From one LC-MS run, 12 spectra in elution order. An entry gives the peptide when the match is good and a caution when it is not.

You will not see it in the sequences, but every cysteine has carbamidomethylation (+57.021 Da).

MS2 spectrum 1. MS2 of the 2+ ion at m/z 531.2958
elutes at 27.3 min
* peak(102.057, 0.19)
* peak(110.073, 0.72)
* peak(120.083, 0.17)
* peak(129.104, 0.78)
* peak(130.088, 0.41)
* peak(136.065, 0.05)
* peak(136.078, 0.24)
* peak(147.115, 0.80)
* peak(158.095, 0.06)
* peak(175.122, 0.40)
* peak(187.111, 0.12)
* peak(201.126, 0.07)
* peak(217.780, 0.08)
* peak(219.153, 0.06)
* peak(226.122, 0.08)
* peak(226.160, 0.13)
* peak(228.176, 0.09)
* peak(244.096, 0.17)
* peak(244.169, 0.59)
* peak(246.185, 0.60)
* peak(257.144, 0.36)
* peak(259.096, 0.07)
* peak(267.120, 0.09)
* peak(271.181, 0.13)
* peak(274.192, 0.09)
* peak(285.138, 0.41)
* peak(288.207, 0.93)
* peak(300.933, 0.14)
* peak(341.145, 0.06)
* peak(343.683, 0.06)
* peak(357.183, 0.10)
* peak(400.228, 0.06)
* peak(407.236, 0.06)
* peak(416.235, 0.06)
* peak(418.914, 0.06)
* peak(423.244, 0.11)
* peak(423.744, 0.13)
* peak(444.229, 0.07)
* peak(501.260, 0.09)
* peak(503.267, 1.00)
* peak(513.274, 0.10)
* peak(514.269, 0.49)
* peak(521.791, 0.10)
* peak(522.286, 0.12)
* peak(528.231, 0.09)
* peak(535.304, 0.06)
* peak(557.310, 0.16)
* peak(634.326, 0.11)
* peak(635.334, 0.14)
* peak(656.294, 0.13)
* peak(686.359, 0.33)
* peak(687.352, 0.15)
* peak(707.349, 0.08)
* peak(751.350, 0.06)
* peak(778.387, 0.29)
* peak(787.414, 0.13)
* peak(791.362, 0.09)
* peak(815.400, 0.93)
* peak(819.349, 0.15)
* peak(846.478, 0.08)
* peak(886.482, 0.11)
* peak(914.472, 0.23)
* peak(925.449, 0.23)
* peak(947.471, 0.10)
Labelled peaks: y1 = 147.12, y2 = 246.19, b4 = 444.23, b5 = 557.31, b6 = 686.36, b6^2 = 343.68, b7 = 815.40, b8 = 914.47, y1-H2O = 129.10, y1-NH3 = 130.09, y2-H2O = 228.18, a8 = 886.48, parent-H2O^2 = 521.79, parent-NH3^2 = 522.29, E immonium = 102.06
Sequence: RESAIEEVK via the M+1 peak, probability 99%

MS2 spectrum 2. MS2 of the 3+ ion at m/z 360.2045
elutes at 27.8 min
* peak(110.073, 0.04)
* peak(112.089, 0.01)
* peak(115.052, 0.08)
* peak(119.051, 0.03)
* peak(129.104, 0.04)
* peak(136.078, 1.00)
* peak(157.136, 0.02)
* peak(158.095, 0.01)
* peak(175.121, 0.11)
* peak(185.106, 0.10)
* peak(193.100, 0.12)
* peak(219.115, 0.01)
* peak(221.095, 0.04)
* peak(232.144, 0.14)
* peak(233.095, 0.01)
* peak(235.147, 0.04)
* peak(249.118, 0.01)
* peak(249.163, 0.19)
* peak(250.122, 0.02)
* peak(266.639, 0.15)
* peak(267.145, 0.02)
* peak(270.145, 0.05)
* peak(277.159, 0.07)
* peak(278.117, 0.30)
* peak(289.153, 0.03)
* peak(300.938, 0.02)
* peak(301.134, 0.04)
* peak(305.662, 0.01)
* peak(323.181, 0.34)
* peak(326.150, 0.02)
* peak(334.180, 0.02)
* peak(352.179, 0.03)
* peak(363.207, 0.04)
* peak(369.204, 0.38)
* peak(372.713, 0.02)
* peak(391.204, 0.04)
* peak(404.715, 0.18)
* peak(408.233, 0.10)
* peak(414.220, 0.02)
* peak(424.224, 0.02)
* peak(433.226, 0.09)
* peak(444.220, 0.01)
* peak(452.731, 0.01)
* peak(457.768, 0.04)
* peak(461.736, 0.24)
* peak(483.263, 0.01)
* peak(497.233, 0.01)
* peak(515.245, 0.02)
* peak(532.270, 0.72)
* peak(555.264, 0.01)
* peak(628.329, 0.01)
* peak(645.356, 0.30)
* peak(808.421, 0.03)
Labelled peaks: y1 = 175.12, y6^2 = 372.71, y7^2 = 408.23, y8^2 = 457.77, b3 = 334.18, y1-NH3 = 158.10, a2 = 235.15, R-NH3 immonium = 112.09, Y immonium = 136.08
Sequence: YVALEGNRR via the M+1 peak, probability 50%

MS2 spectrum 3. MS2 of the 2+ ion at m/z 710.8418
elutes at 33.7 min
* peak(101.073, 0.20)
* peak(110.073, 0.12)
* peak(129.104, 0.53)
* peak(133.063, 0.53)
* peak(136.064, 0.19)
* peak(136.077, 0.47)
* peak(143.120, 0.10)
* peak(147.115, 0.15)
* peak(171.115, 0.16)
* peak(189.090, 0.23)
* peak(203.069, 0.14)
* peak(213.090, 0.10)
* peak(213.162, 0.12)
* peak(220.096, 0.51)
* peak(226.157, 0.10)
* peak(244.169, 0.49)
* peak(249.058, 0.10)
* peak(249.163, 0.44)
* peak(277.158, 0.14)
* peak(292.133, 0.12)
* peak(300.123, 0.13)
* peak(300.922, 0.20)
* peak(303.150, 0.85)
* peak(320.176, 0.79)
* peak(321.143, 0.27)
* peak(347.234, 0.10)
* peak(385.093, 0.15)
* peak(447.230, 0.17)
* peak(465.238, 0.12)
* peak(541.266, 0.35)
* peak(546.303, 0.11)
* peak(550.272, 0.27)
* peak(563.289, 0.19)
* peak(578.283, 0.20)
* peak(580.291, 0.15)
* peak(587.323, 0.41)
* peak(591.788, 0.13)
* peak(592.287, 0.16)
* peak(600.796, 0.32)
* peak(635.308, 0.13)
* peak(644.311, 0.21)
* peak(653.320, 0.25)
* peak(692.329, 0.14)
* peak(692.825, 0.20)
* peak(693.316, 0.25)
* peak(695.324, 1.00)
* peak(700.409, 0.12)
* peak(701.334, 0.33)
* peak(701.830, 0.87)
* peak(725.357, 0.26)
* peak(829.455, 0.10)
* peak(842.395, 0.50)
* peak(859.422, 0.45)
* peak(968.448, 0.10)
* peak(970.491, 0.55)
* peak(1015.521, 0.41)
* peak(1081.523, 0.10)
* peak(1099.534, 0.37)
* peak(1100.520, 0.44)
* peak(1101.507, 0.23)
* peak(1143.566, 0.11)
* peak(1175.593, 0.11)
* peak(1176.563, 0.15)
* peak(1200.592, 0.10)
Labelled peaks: y1 = 133.06, y2 = 220.10, y3 = 321.14, y5 = 578.28, y6 = 725.36, b2 = 320.18, b4 = 580.29, b5 = 695.32, b6 = 842.40, b7 = 970.49, b8 = 1099.53, b8^2 = 550.27, b9 = 1200.59, b9^2 = 600.80, b10^2 = 644.31, y2-NH3 = 203.07, b2-NH3 = 303.15, b8-H2O = 1081.52, b8-H2O^2 = 541.27, b9-H2O^2 = 591.79, b9-NH3^2 = 592.29, b10-H2O^2 = 635.31, parent-H2O^2 = 701.33, parent-NH3^2 = 701.83, int TS = 189.09, Y immonium = 136.08
Sequence: YRPYDFKETSN via the M+1 peak, probability 99%

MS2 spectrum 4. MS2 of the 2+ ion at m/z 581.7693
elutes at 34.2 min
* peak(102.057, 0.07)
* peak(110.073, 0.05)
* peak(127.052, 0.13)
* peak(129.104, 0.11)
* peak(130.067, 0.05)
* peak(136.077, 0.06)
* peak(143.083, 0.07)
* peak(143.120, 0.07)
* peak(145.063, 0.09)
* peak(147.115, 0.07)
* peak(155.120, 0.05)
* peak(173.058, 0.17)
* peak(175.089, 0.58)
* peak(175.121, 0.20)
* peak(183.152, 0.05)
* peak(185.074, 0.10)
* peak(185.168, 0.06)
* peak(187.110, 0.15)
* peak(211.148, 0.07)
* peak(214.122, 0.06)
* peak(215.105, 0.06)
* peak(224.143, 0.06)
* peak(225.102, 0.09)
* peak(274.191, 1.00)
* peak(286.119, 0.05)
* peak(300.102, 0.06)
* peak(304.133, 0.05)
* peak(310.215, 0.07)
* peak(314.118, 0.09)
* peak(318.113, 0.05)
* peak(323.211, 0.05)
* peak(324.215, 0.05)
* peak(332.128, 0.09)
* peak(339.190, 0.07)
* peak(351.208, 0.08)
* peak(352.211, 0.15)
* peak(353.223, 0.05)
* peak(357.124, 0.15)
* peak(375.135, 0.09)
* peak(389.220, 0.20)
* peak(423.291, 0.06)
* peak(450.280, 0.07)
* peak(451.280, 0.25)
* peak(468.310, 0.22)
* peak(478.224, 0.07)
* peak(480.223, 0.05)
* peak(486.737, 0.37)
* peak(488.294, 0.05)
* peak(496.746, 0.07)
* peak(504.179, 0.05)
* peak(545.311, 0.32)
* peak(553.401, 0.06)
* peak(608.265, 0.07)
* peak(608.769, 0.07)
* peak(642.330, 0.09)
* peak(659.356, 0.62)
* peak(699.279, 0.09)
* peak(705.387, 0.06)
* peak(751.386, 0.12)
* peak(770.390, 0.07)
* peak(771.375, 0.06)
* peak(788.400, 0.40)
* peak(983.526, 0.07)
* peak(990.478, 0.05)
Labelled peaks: y1 = 175.12, y2 = 274.19, y3 = 389.22, y4 = 488.29, y5 = 545.31, y6 = 659.36, y7 = 788.40, y8 = 990.48, b2 = 173.06, b3 = 375.14, b4 = 504.18, y6-NH3 = 642.33, y7-H2O = 770.39, y7-NH3 = 771.38, y8-H2O^2 = 486.74, b3-H2O = 357.12, a2 = 145.06, int VD-CO = 187.11, int VD = 215.11, int W(+15.99)E-CO = 304.13, int W(+15.99)E-H2O = 314.12, int DW(+15.99) = 318.11, int W(+15.99)E = 332.13, E immonium = 102.06
Sequence: GDW(+15.99)ENGVDVR, probability 90%

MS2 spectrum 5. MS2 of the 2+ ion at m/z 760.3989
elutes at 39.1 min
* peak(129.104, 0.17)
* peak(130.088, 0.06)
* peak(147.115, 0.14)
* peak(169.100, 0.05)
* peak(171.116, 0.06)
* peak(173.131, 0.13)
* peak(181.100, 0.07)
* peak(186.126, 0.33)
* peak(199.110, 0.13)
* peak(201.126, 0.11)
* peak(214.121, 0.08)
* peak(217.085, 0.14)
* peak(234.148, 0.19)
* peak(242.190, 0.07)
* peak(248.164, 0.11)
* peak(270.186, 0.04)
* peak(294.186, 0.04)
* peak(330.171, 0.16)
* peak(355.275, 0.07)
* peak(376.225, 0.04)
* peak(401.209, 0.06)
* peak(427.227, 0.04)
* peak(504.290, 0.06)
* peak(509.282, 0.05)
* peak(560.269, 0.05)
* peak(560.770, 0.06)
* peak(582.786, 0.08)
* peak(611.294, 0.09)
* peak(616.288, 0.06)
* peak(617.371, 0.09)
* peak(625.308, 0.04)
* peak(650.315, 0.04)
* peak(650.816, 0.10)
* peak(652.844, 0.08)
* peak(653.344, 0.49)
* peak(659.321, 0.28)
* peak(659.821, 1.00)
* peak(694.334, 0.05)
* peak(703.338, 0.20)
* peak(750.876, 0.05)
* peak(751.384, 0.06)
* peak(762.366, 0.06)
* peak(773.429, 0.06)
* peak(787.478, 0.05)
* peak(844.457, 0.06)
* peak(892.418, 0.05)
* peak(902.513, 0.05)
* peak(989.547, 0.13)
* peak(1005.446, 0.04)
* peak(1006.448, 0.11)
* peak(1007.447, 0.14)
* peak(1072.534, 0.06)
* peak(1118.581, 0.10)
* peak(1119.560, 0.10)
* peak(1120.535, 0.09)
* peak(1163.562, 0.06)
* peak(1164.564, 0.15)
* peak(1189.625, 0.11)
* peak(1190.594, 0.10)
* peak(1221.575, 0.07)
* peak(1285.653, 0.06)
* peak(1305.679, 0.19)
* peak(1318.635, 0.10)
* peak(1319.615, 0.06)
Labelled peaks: y1 = 147.12, y2 = 248.16, y3 = 376.23, y4 = 504.29, y5 = 617.37, y7 = 787.48, y8 = 902.51, y9 = 989.55, y10 = 1118.58, y11 = 1189.63, b2 = 217.09, b3 = 330.17, b4 = 401.21, y1-H2O = 129.10, y1-NH3 = 130.09, parent-NH3^2 = 751.38
Sequence: TDIAESDAVIQQTK via the M+1 peak, probability 99%

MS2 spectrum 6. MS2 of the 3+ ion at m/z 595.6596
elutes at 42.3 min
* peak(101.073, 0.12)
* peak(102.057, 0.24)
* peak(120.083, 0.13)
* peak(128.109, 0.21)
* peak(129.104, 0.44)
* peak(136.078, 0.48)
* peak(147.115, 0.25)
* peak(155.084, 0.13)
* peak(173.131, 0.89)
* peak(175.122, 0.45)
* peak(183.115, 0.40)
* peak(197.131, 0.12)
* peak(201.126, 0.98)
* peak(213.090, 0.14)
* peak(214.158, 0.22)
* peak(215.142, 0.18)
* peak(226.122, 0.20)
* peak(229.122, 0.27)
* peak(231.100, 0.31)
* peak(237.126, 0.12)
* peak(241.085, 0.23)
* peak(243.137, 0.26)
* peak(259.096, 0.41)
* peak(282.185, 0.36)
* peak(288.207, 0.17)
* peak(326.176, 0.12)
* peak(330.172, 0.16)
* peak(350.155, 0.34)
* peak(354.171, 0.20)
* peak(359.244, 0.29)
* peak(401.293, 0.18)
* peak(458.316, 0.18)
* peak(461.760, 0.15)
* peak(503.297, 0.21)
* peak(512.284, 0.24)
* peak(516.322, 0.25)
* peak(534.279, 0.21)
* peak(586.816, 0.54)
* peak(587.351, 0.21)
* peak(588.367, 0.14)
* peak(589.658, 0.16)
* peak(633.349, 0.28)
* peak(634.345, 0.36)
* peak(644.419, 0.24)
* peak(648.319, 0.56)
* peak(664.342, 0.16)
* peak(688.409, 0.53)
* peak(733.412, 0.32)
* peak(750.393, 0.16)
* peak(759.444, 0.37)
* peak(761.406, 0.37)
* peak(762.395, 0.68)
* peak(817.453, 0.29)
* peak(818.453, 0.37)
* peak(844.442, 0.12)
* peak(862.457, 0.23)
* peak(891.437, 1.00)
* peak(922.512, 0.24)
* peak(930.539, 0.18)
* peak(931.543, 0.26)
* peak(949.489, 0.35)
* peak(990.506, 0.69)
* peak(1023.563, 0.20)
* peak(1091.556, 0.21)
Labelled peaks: y1 = 175.12, y2 = 288.21, y3 = 401.29, y4 = 516.32, y5 = 644.42, y6 = 759.44, y7 = 922.51, y7^2 = 461.76, y8 = 1023.56, y8^2 = 512.28, b6 = 648.32, b7 = 761.41, b8 = 862.46, b2-NH3^2 = 120.08, b8-H2O = 844.44, a7 = 733.41, Y immonium = 136.08
Sequence: VRGDYGITYDKDILR via the M+1 peak, probability 99%

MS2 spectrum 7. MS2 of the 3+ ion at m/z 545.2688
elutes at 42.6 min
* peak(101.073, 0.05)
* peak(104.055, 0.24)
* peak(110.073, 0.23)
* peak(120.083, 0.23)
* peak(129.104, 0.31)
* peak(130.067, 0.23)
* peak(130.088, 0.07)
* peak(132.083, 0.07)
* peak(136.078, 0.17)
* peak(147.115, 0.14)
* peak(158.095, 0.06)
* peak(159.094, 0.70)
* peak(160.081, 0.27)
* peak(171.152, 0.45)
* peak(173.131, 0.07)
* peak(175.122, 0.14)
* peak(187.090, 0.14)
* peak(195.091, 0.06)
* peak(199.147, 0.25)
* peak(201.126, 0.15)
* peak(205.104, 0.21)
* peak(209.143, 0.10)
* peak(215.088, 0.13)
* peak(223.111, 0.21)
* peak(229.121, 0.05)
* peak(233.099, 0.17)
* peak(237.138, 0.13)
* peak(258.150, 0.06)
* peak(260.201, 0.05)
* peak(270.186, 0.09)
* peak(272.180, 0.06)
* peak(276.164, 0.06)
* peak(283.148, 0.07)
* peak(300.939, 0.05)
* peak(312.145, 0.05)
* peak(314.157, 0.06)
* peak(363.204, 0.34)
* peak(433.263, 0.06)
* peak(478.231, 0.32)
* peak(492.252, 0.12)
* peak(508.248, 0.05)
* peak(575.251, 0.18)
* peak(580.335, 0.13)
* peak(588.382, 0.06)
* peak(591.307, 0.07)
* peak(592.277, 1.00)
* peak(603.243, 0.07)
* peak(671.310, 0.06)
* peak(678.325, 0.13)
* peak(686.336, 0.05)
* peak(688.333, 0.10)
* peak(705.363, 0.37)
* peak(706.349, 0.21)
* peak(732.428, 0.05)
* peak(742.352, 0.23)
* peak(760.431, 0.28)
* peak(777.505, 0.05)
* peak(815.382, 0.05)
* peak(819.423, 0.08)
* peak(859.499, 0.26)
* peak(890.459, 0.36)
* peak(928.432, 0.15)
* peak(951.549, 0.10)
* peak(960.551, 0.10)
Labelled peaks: y1 = 175.12, y3 = 363.20, y4 = 478.23, y5 = 592.28, y6 = 705.36, b4 = 508.25, b5 = 671.31, b6 = 742.35, b7 = 928.43, y1-NH3 = 158.10, y5-NH3 = 575.25, y6-NH3 = 688.33, a2 = 223.11, int KEYA = 492.25, Y immonium = 136.08, W immonium = 159.09
Sequence: SYKEYAWLNDSTR via the M+1 peak, probability 99%

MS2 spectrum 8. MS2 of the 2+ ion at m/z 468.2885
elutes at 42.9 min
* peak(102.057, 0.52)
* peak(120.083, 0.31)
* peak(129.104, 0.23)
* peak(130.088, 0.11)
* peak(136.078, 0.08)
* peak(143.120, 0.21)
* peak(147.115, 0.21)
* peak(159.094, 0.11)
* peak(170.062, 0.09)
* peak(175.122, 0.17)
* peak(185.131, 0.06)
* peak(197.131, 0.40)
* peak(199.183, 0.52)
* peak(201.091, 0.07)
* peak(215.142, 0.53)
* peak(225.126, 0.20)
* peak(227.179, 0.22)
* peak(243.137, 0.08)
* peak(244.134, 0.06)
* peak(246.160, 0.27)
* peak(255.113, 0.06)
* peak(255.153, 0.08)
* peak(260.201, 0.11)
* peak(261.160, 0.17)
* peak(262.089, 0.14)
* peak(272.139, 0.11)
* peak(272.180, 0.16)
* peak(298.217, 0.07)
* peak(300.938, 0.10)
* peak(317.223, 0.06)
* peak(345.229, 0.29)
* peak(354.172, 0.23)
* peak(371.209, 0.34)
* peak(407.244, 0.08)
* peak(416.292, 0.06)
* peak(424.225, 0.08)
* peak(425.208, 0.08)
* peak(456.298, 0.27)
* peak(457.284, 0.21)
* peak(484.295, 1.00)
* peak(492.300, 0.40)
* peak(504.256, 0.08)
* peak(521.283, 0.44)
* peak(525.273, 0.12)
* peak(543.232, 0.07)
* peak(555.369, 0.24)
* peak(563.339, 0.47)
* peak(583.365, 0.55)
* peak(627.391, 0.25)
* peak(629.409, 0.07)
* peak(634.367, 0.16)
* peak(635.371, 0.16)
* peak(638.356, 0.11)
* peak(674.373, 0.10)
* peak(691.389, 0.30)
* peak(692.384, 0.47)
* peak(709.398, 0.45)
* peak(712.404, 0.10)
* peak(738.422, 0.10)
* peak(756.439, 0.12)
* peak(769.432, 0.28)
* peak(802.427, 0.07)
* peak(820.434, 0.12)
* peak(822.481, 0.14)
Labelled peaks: y1 = 147.12, y2 = 261.16, y3 = 424.23, y4 = 525.27, y5 = 638.36, y6 = 709.40, y7 = 822.48, b2 = 227.18, b3 = 298.22, y1-H2O = 129.10, y1-NH3 = 130.09, y2-NH3 = 244.13, y6-H2O = 691.39, a2 = 199.18, Y immonium = 136.08
Sequence: ILALTYNK, probability 99%

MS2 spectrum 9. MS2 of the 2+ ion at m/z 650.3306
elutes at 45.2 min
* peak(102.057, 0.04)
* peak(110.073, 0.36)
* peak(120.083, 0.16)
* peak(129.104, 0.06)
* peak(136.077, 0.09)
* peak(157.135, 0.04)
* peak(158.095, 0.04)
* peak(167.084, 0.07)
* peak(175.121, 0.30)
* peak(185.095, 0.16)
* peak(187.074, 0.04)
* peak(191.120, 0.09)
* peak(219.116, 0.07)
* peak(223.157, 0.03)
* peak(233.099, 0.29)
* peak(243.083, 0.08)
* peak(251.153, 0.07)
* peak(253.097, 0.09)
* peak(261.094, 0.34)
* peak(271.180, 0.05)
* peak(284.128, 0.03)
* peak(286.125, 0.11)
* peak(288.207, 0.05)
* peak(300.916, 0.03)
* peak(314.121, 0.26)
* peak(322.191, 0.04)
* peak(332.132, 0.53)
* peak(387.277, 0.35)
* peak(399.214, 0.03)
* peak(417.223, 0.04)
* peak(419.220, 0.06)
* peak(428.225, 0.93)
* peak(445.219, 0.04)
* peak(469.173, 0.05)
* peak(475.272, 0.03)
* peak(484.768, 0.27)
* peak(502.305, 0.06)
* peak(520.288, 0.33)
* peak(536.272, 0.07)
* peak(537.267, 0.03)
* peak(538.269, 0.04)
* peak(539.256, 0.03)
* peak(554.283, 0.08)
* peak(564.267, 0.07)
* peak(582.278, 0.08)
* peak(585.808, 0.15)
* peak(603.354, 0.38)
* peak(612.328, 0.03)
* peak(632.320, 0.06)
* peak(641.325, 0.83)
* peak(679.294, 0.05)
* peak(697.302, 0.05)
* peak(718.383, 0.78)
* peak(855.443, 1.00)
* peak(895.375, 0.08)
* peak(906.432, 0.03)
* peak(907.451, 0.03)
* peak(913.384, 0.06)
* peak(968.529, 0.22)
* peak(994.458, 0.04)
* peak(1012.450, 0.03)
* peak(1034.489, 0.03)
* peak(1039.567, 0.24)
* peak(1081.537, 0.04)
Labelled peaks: y1 = 175.12, y2 = 288.21, y3 = 387.28, y4 = 502.31, y5 = 603.35, y6 = 718.38, y7 = 855.44, y7^2 = 428.23, y8 = 968.53, y8^2 = 484.77, y9 = 1039.57, y9^2 = 520.29, y10^2 = 585.81, b2 = 261.09, b3 = 332.13, b4 = 445.22, b5 = 582.28, b6 = 697.30, b8 = 913.38, b9 = 1012.45, y1-NH3 = 158.10, y2-NH3 = 271.18, y7-H2O^2 = 419.22, b2-H2O = 243.08, b3-H2O = 314.12, b5-H2O = 564.27, b6-H2O = 679.29, b8-H2O = 895.38, a1 = 102.06, a2 = 233.10, a4 = 417.22, a5 = 554.28, parent-H2O^2 = 641.33, int LH-CO = 223.16, int LH = 251.15, int HD = 253.10, int ALH = 322.19, int HDTD = 469.17, H immonium = 110.07
Sequence: EMALHDTDVLR, probability 99%

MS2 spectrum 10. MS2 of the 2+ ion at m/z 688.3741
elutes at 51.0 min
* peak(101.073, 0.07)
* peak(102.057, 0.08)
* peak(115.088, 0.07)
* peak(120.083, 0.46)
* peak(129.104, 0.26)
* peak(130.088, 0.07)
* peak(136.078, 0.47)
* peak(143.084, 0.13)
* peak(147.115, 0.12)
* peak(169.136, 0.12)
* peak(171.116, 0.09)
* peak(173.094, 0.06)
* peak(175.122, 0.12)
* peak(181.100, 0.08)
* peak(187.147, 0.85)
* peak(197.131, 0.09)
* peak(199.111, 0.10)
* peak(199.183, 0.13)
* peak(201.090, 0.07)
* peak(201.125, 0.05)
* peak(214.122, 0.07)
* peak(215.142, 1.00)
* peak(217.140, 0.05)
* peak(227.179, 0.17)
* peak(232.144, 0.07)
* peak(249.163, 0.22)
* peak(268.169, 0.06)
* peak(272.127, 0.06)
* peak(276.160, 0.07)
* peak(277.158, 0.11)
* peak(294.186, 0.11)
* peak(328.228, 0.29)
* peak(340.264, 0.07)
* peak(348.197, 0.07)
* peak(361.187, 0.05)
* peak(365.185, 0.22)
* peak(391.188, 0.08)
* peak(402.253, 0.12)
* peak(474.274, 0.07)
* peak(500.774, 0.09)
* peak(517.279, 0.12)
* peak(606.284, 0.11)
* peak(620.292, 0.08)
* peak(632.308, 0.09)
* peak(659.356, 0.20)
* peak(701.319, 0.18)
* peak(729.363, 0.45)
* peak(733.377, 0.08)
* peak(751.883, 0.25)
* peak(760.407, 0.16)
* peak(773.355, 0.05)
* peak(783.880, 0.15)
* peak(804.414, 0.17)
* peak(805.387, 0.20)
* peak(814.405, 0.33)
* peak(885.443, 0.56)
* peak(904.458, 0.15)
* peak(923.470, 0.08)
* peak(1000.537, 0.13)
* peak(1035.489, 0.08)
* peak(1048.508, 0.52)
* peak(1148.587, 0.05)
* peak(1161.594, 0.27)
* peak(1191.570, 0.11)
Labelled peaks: y1 = 147.12, y2 = 276.16, y3 = 391.19, y7 = 701.32, y8 = 814.41, y9 = 885.44, y10 = 1048.51, y11 = 1161.59, b2 = 215.14, b3 = 328.23, y1-H2O = 129.10, y1-NH3 = 130.09, b2-H2O = 197.13, a2 = 187.15, int LL-CO = 199.18, int GGV = 214.12, int LL = 227.18, int LY-CO = 249.16, int GVD = 272.13, int LY = 277.16, int LYA = 348.20, E immonium = 102.06, Y immonium = 136.08
Sequence: TLLYAIN(-17.03)GGVDEK, probability 35%

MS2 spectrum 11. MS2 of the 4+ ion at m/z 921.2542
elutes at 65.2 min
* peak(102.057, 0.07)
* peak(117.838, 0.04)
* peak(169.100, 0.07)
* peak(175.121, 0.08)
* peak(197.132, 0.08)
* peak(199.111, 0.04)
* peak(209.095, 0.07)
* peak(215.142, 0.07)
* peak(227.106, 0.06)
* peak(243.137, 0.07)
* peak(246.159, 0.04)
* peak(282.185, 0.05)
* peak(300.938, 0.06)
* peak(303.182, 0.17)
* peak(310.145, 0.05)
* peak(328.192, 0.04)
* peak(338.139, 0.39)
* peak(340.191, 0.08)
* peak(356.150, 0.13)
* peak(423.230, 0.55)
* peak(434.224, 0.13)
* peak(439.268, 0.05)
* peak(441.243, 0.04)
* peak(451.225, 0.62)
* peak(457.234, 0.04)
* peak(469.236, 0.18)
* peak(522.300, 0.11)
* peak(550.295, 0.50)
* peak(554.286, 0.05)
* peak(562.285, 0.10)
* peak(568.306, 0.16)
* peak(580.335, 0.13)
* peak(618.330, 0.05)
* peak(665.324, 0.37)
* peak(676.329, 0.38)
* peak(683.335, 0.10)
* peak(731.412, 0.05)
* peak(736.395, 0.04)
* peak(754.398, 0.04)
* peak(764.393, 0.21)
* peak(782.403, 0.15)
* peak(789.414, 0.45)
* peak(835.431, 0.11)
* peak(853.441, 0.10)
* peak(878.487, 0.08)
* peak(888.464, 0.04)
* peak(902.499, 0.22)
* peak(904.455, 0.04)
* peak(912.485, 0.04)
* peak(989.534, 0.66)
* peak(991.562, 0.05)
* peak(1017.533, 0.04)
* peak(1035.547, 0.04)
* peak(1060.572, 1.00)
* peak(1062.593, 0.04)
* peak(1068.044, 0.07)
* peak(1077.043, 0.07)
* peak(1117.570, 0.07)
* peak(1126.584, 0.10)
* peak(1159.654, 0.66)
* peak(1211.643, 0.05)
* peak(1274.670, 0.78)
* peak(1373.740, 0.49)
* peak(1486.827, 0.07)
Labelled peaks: y1 = 175.12, y5 = 618.33, y6 = 731.41, y7 = 878.49, y8 = 991.56, y9 = 1062.59, y10 = 1159.65, y10^2 = 580.34, b8 = 888.46, b20^2 = 1077.04, b21^2 = 1126.58, b23^2 = 1211.64, b20-H2O^2 = 1068.04, b21-H2O^2 = 1117.57, E immonium = 102.06
Sequence: AAQFIEEVKGNVPSHTEIDSVVAVPALFLQEVSR via the M+2 peak, probability 90%

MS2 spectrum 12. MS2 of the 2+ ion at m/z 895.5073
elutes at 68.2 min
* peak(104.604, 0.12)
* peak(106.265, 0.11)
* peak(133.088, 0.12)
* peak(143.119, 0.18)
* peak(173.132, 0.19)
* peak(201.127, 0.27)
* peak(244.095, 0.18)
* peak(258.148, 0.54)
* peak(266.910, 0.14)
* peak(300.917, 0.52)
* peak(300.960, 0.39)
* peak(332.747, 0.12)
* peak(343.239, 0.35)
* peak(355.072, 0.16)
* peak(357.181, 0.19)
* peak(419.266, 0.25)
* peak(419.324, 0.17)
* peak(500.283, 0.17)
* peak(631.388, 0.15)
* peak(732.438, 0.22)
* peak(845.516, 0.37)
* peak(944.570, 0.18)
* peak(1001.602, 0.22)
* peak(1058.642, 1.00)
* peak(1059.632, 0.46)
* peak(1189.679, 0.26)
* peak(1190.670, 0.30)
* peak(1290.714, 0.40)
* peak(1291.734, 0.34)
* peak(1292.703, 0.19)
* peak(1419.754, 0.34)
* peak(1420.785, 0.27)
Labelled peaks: y5 = 631.39, y6 = 732.44, y7 = 845.52, y8 = 944.57, y9 = 1001.60, y10 = 1058.64, y11 = 1189.68, y12 = 1290.71, y13 = 1419.75, b2 = 201.13, b3 = 258.15, b5 = 500.28, a2 = 173.13
Sequence: SLGIETMGGVLTTLIER, probability 99%

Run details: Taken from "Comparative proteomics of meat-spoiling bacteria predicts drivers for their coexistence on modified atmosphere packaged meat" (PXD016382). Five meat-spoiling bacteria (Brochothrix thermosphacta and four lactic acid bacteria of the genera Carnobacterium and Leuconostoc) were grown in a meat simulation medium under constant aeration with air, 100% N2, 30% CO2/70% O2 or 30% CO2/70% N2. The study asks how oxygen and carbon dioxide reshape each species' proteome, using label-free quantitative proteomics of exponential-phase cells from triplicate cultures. Sample details: material: bacterial cells; medium: meat simulation medium; time: exponential growth phase. The peptides come from proteins digested with trypsin. Precursors were fragmented using HCD; instrument: Q Exactive HF-X.